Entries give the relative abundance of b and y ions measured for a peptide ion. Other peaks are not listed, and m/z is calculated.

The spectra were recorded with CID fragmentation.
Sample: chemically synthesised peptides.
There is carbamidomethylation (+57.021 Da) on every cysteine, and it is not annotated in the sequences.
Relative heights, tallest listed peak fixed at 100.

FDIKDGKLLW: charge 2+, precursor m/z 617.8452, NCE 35
205.097 10 y1
263.103 11 b2
318.181 10 y2
376.187 7 b3
402.716 1 b7^2
430.255 8 y7^2
431.265 3 y3
459.258 3 b8^2
486.797 100 y8^2
504.282 3 b4
515.800 32 b9^2
544.311 11 y9^2
559.360 3 y4
676.330 3 b6
731.409 31 y6
804.425 8 b7
859.504 18 y7
917.509 13 b8
972.588 6 y8
1030.593 29 b9
1087.615 1 y9

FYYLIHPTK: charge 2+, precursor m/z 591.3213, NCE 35
248.160 3 y2
311.139 24 b2
345.213 31 y3
436.255 16 y7^2
474.202 27 b3
482.272 26 y4
518.269 10 b8^2
595.356 2 y5
700.370 10 b5
708.440 34 y6
837.429 29 b6
871.504 100 y7
1034.567 4 y8
1035.530 5 b8

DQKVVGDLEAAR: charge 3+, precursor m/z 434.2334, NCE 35
175.119 8 y1
186.598 2 b3^2
223.622 4 y4^2
244.093 18 b2
246.156 14 y2
280.164 21 y5^2
285.666 6 b5^2
314.177 2 b6^2
317.193 89 y3
337.677 4 y6^2
366.188 11 y7^2
372.188 19 b3
415.722 21 y8^2
428.232 35 b8^2
446.236 100 y4
465.256 4 y9^2
471.256 9 b4
492.753 26 b9^2
528.272 7 b10^2
529.304 46 y10^2
559.320 14 y5
563.791 2 b11^2
570.325 16 b5
627.346 6 b6
674.347 3 y6
731.368 9 y7
742.373 30 b7
855.457 8 b8

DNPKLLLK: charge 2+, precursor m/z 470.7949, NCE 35
147.113 8 y1
230.077 19 b2
260.197 8 y2
307.734 2 y5^2
341.200 2 b6^2
356.260 53 y6^2
373.281 7 y3
413.281 94 y7^2
455.225 3 b4
486.365 15 y4
568.309 5 b5
614.460 6 y5
681.393 10 b6
711.513 100 y6
794.477 11 b7

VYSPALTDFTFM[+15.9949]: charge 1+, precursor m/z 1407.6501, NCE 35
447.224 2 b4
561.238 10 y4
631.345 4 b6
676.265 3 y5
732.393 7 b7
777.312 13 y6
847.420 12 b8
890.396 16 y7
961.434 4 y8
994.488 30 b9
1058.486 100 y9
1095.536 23 b10
1145.518 51 y10
1242.604 55 b11
1308.582 3 y11

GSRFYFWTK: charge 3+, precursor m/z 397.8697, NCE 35
147.113 2 y1
217.624 10 y3^2
224.619 2 b4^2
248.160 11 y2
291.158 43 y4^2
301.162 3 b3
306.150 57 b5^2
372.689 8 y5^2
379.685 67 b6^2
434.240 100 y3
446.224 2 y6^2
448.230 8 b4
472.724 15 b7^2
523.248 5 b8^2
524.274 20 y7^2
567.790 3 y8^2
581.308 87 y4
611.294 21 b5
744.372 3 y5
758.362 7 b6